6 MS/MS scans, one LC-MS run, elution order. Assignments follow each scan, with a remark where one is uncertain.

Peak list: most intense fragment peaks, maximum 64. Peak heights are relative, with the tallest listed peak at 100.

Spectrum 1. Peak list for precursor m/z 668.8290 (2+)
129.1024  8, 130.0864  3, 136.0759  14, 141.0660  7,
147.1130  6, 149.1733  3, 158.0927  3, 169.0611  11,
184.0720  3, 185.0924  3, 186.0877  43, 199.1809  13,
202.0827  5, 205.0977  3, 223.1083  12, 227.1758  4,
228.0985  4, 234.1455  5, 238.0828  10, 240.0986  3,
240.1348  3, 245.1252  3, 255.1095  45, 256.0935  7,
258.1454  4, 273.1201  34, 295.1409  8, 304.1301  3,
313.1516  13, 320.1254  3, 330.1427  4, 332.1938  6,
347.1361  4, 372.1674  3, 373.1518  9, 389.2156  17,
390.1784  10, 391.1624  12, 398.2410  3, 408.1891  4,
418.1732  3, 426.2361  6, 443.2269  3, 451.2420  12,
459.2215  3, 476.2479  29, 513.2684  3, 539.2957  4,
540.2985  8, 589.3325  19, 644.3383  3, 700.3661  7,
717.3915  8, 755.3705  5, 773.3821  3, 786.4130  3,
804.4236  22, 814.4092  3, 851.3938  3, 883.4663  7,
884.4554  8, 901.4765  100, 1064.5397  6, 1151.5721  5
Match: ANSYPSQLSGGQK
Match probability: 0.99
Matched intensity: 76%
Bonds covered: 10 of 12
Measured neutral mass: 1335.643 Da
Residues the ladder does not order: A1-N2, G11-Q12
Annotated peaks: y9 901.4765, b3-H2O 255.1095, b2 186.0877, b3 273.1201, y5 476.2479, y8 804.4236, y6 589.3325, y4 389.2156, imm(Y) 136.0759, internal PSQ 313.1516, y9++ 451.2420, b2-NH3 169.0611, internal PSQ-H2O 295.1409, y7 717.3915, y9-NH3 884.4554, y1-H2O 129.1024, y7-NH3 700.3661, b3-NH3 256.0935, y9-H2O 883.4663, y10 1064.5397, internal PSQL 426.2361, y1 147.1130, y3 332.1938, y11 1151.5721, internal NS 202.0827, y2-NH3 258.1454, internal SGGQ 330.1427, a3 245.1252, b4-H2O 418.1732, internal PS 185.0924, a2 158.0927, internal NS-H2O 184.0720, y1-NH3 130.0864, internal PSQLS 513.2684, y8-H2O 786.4130, y5-NH3 459.2215

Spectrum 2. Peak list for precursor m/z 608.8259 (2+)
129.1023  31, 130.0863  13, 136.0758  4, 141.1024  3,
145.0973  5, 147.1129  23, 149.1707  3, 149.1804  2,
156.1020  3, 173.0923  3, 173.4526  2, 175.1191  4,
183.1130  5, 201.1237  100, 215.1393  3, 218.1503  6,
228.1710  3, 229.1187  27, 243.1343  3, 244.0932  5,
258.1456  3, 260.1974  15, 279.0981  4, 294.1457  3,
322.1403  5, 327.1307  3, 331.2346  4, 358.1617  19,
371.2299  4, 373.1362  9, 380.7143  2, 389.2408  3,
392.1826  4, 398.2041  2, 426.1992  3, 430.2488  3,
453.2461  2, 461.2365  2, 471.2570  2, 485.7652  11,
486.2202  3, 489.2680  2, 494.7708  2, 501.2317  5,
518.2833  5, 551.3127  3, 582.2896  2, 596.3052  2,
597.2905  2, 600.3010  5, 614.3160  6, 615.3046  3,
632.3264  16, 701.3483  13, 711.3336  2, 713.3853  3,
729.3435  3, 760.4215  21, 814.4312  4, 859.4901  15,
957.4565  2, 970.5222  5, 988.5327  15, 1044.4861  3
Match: DIEVKNEELK
Match probability: 0.99
Matched intensity: 76%
Bonds covered: 9 of 9
Measured neutral mass: 1215.637 Da
Residues the ladder does not order: none
Annotated peaks: a2 201.1237, y1-H2O 129.1023, b2 229.1187, y1 147.1129, y6 760.4215, b3 358.1617, y5 632.3264, y8 988.5327, y2 260.1974, y7 859.4901, y1-NH3 130.0863, y8-H2O++ 485.7652, internal NEE 373.1362, y5-H2O 614.3160, internal NE 244.0932, internal KNEE 501.2317, y8-H2O 970.5222, y4 518.2833, y3-H2O 371.2299, y7++ 430.2488, y5-NH3 615.3046, internal IE-CO 215.1393, internal IE 243.1343, internal NEEL 486.2202, y3 389.2408, y9++ 551.3127, internal VK 228.1710, y6++ 380.7143, y8++ 494.7708, b8 957.4565, internal EVKN 471.2570

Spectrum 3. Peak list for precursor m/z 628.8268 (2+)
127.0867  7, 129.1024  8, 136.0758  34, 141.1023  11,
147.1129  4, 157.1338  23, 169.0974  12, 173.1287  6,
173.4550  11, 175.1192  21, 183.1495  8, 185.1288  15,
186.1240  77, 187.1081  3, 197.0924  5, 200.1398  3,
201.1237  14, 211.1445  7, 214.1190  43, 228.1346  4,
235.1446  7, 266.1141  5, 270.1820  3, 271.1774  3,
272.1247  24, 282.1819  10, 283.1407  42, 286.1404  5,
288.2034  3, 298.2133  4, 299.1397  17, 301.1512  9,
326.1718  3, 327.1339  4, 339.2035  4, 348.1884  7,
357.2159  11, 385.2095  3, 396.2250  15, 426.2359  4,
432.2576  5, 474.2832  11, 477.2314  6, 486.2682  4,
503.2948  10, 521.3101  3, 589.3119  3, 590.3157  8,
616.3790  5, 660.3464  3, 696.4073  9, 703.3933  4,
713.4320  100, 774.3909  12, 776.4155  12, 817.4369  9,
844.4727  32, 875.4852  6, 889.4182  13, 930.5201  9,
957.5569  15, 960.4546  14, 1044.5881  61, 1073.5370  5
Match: YYLNGNLLMR
Match probability: 0.90
Matched intensity: 11%
Bonds covered: 4 of 9
Measured neutral mass: 1255.639 Da
Residues the ladder does not order: G5-M9
Annotated peaks: imm(Y) 136.0758, y1 175.1192, a2 299.1397, y8 930.5201, y7 817.4369, y6 703.3933, b2 327.1339
Apparently also in the isolation window: NVSLMPIAGSIR, charge 2, m/z 629.35; its peaks: b2 214.1190, y2 288.2034, b3 301.1512, y4 432.2576, y5 503.2948, y6 616.3790, y7 713.4320, y8 844.4727, y9 957.5569, y10 1044.5881

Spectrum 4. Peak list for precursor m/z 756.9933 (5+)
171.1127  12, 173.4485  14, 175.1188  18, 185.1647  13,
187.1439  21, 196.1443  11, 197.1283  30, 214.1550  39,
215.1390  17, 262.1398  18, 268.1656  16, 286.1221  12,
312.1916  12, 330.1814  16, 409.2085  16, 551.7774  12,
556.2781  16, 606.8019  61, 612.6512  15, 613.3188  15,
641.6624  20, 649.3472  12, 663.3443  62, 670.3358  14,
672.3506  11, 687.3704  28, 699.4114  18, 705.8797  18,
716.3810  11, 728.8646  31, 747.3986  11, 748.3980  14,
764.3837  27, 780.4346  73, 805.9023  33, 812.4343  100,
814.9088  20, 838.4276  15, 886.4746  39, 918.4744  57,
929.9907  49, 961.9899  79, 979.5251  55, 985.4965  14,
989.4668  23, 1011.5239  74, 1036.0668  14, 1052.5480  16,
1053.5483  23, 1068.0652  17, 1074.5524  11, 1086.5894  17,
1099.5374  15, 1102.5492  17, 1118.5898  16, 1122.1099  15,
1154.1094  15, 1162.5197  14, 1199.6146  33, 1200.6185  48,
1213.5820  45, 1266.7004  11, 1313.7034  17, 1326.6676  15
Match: QLGMTRPAFGGNLMATIVSPDHRPQMATVRPGVM(ox)K
Match probability: 0.55
Could also be: QLGMTRPAFGGNLMATIVSPDHRPQM(ox)ATVRPGVMK - 0.30
Measured neutral mass: 3779.930 Da
Annotated peaks (top candidate): y14++ 812.4343, y17++ 961.9899, y18++ 1011.5239, y14-CH4SO++ 780.4346, b13-H2O++ 663.3443, b12-H2O++ 606.8019, y16++ 918.4744, y18-CH4SO++ 979.5251, b18++ 929.9907, b12-NH3 1213.5820, y16-CH4SO++ 886.4746, a2 214.1550, b14-H2O++ 728.8646, internal TI-H2O 197.1283, b15-H2O++ 764.3837, internal TI-CO 187.1439, b16-H2O++ 814.9088, y17+++ 641.6624, internal TI 215.1390, y19++ 1068.0652, y20-CH4SO++ 1086.5894, y20++ 1118.5898, b11-NH3 1099.5374, y21-CH4SO++ 1122.1099, b8-NH3 838.4276, y21++ 1154.1094, b13-NH3 1326.6676, y16+++ 612.6512, b6-NH3 670.3358, y19-CH4SO++ 1036.0668, b9-NH3 985.4965, internal LG 171.1127, y12-CH4SO 1266.7004, b13++ 672.3506

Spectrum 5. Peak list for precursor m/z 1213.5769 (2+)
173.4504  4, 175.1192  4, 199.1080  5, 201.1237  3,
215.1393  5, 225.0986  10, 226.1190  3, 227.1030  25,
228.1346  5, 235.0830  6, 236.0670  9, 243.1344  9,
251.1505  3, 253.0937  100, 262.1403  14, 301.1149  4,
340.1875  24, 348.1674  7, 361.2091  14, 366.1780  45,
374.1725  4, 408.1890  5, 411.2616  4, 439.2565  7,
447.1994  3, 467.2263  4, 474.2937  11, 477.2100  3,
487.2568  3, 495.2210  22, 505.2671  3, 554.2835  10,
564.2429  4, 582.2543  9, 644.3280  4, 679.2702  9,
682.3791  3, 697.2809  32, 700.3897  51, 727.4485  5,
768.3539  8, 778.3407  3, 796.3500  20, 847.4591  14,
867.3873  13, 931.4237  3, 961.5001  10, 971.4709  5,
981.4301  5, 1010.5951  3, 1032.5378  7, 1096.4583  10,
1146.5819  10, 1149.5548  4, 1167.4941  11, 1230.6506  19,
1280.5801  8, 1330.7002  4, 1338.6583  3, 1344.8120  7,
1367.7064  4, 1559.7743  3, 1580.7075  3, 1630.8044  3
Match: DHIESDVANDAINANFPEIVDK
Match probability: 0.99
Matched intensity: 86%
Bonds covered: 18 of 21
Measured neutral mass: 2425.139 Da
Residues the ladder does not order: D1-H2, P17-E18, D21-K22
Annotated peaks: b2 253.0937, y6 700.3897, b3 366.1780, b6 697.2809, internal PE 227.1030, internal PEI 340.1875, b4 495.2210, b7 796.3500, y3 361.2091, y2 262.1403, y7 847.4591, b8 867.3873, b11 1167.4941, y4 474.2937, y8 961.5001, b10 1096.4583, internal PEIVD 554.2835, a2 225.0986, y10 1146.5819, b5 582.2543, b6-H2O 679.2702, internal IE 243.1344, a7 768.3539, b12 1280.5801, y9 1032.5378, b3-H2O 348.1674, internal PEIV 439.2565, b2-H2O 235.0830, internal IN 228.1346, internal IE-CO 215.1393, b9 981.4301, internal PE-CO 199.1080, internal FPE 374.1725, internal AND 301.1149, b5-H2O 564.2429, a4 467.2263, y12 1330.7002, b7-H2O 778.3407, internal NANF 447.1994, internal FPEI 487.2568, y6-H2O 682.3791, y15 1630.8044, internal HI 251.1505, b4-H2O 477.2100, y14 1559.7743

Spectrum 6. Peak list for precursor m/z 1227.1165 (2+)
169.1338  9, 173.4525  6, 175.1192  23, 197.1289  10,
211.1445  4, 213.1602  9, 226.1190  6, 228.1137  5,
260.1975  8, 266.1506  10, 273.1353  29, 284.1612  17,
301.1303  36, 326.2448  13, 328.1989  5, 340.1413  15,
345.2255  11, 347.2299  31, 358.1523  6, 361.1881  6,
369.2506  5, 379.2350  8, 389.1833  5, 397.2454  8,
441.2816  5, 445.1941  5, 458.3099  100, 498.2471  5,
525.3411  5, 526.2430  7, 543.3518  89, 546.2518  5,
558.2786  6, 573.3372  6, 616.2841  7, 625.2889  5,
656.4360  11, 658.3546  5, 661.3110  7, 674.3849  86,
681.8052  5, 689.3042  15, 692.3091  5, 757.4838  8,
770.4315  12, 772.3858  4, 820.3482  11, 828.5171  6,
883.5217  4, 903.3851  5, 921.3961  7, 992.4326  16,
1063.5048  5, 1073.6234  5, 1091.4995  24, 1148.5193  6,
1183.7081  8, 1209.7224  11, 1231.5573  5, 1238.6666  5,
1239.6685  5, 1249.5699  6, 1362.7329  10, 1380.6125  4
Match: HYGPAYMTAVGTMSSAATLPVSLK
Match probability: 0.99
Matched intensity: 56%
Bonds covered: 17 of 23
Measured neutral mass: 2452.218 Da
Residues the ladder does not order: H1-Y2, P4-A5, S14-A16, P20-V21, L23-K24
Annotated peaks: y5 543.3518, b2 301.1303, y3 347.2299, a2 273.1353, b10 1091.4995, internal PVS 284.1612, b9 992.4326, b6 689.3042, b3-H2O 340.1413, y6 656.4360, b7 820.3482, internal PVS-H2O 266.1506, y14 1362.7329, internal PV 197.1289, internal PV-CO 169.1338, internal LPVS 397.2454, y7 757.4838, y2 260.1975, a6 661.3110, b12-H2O++ 616.2841, b5 526.2430, b8 921.3961, internal GPA 226.1190, b3 358.1523, b11 1148.5193, y8 828.5171, b12 1249.5699, y5-H2O 525.3411, internal YGPA 389.1833, b13-H2O++ 681.8052, b12++ 625.2889, b12-H2O 1231.5573, b8-H2O 903.3851, a10 1063.5048, a5 498.2471, y11 1073.6234, internal LP 211.1445, b13 1380.6125

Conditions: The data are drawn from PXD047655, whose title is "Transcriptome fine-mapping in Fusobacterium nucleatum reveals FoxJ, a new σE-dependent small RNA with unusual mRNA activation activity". Source organism: Fusobacterium nucleatum subsp. nucleatum ATCC 23726. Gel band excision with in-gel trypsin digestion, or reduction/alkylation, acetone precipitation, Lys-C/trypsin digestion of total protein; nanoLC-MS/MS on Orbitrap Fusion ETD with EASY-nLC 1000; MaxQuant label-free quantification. Sample details: strain: ATCC 23726; material: cells; genome: NZ_CP028109.1. Proteins were subjected to digestion with trypsin. Instrument used: Orbitrap Fusion. Fragmentation used: HCD.